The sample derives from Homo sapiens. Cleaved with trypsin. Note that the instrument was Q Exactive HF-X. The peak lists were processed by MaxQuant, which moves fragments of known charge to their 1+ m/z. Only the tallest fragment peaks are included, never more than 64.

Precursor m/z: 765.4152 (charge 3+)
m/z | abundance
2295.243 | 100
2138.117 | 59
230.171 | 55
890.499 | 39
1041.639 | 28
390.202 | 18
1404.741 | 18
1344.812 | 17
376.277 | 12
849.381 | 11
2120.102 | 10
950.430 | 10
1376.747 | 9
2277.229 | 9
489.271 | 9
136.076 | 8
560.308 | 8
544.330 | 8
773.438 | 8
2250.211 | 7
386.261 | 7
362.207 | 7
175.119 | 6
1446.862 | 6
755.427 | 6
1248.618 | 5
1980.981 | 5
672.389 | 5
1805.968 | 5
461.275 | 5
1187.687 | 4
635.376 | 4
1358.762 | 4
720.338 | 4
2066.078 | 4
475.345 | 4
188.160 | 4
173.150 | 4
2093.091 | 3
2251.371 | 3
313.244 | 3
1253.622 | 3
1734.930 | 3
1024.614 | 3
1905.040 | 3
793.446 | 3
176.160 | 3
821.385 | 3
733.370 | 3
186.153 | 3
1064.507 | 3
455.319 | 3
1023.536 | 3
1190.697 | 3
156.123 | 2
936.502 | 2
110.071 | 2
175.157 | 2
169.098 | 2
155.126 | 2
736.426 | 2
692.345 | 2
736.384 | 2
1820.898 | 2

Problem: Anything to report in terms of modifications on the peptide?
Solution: Yes. The peptide carries the following: a TMT 6/10/11-plex tag on the N-terminus, carbamidomethylation on C1, carbamidomethylation on C4, a TMT 6/10/11-plex tag on K8, carbamidomethylation on C12 and a TMT 6/10/11-plex tag on K14.

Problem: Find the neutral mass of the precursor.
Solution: Subtract 1.00728 from the m/z and multiply the result by 3: 2293.224 Da.

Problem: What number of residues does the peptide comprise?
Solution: 14 residues in total.

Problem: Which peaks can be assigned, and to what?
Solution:
230.171 intact tag
890.499 y(6)
390.202 b(1)
1404.741 b(8)
1344.812 y(8)
376.277 y(1)
849.381 b(5)
950.430 b(6)
1376.747 a(8)
489.271 b(2)
560.308 b(3)
362.207 a(1)
1805.968 y(12)
461.275 a(2)
635.376 y(3)
720.338 b(4)
475.345 y(2)
1734.930 y(11)
1905.040 y(13)
793.446 y(5)
821.385 a(5)
736.426 y(4)
692.345 a(4)

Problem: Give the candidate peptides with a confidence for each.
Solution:
1. [TMT6plex]-C[Carbamidomethyl]VAC[Carbamidomethyl]ETPK[TMT6plex]PGTC[Carbamidomethyl]VK[TMT6plex] - confident, 99%

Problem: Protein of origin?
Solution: Nuclear pore complex protein Nup153 (NUP153, P49790), residues 742 to 755.